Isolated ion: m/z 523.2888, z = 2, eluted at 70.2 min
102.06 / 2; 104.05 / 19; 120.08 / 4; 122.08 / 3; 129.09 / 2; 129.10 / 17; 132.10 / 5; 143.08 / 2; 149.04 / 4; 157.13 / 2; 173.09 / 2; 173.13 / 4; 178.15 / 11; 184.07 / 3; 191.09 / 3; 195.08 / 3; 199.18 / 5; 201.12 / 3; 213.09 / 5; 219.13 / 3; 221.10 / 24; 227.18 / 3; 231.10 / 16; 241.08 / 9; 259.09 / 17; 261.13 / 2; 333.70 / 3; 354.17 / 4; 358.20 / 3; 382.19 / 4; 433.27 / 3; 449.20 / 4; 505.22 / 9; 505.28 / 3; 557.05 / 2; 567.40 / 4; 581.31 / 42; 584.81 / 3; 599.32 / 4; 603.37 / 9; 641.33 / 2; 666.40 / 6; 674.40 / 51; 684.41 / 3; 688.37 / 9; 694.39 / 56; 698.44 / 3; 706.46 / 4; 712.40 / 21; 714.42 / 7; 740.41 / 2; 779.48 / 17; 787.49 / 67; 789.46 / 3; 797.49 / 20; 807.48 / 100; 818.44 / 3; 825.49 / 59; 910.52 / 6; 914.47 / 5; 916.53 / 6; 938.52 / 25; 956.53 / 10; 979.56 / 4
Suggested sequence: EEIARLLMA [very strong, 99%]
Chemical formula: C45H80N12O14S
Monoisotopic mass: 1044.5638 Da
Precursor mass error: -0.7 ppm
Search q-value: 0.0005
From protein: Coiled-coil domain-containing protein 50 (CCDC50, Q8IVM0)
Location: 203-211
Species: Homo sapiens
Observed mass: 1044.563 Da
Order not shown by the fragments: none
Assignments:
* 102.06 = a1
* 104.05 = imm M
* 199.18 = int LL-CO
* 221.10 = y2
* 227.18 = int LL
* 231.10 = a2
* 241.08 = b2-H2O
* 259.09 = b2
* 354.17 = b3-H2O
* 581.31 = b5-H2O
* 599.32 = b5
* 603.37 = y5
* 674.40 = y6
* 684.41 = a6
* 694.39 = b6-H2O
* 712.40 = b6
* 787.49 = y7
* 797.49 = a7
* 807.48 = b7-H2O
* 825.49 = b7
* 916.53 = y8
* 938.52 = b8-H2O
* 956.53 = b8

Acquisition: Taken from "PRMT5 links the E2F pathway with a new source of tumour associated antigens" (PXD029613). The biological source of the sample is Homo sapiens. Conditions of this sample: strain: HCT116; material: colon cancer cells. Take into account that no protease digestion was applied to these peptides. Which instrument? Orbitrap Fusion Lumos.